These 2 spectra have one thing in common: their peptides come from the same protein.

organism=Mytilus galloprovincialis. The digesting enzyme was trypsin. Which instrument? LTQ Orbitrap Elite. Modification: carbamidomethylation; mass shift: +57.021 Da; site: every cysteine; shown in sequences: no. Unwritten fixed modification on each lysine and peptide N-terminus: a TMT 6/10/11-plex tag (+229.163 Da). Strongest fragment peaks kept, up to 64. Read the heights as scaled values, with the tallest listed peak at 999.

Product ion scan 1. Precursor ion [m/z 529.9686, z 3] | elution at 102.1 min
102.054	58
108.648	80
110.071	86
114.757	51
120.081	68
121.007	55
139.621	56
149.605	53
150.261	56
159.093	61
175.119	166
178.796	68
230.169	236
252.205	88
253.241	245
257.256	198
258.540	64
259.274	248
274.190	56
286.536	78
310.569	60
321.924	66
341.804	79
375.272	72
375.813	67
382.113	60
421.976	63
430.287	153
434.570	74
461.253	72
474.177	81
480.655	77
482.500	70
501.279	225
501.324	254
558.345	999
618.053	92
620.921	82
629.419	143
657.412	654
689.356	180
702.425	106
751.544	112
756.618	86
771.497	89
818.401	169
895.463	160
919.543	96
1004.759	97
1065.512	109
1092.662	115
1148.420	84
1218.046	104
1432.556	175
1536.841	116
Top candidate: TVAGVLESTPTQR (confident)
Ions assigned: 102.054 (imm E), 175.119 (y1), 230.169 (tag ion), 430.287 (b2), 501.279 (y4), 501.324 (b3), 558.345 (b4), 629.419 (a5), 657.412 (b5), 689.356 (y6), 818.401 (y7)

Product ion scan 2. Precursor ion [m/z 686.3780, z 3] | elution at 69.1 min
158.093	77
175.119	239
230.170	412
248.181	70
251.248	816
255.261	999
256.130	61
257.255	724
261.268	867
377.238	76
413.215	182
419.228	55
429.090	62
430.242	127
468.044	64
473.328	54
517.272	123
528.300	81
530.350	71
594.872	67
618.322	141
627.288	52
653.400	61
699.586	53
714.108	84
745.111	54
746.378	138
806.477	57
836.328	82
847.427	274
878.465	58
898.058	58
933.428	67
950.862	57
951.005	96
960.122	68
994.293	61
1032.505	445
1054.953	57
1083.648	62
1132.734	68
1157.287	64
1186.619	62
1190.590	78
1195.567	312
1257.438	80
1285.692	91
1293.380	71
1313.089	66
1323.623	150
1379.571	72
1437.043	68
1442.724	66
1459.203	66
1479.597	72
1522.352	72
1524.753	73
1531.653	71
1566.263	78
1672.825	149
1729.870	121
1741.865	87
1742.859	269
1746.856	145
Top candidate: FKQYGQTQTSPASR (confident)
Ions assigned: 158.093 (y1-NH3), 175.119 (y1), 230.170 (tag ion), 256.130 (internal-SPA), 377.238 (b1), 413.215 (y4-NH3), 430.242 (y4), 517.272 (y5), 618.322 (y6), 746.378 (y7), 847.427 (y8), 1032.505 (y10), 1195.567 (y11), 1323.623 (y12)

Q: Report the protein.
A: LIM zinc-binding domain-containing protein (MGAL_10B005440, A0A8B6GV25).

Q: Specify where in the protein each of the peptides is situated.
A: TVAGVLESTPTQR (350-362), FKQYGQTQTSPASR (392-405).

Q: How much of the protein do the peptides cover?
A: Residues covered: 27; residues in the protein: 700; coverage: 4%.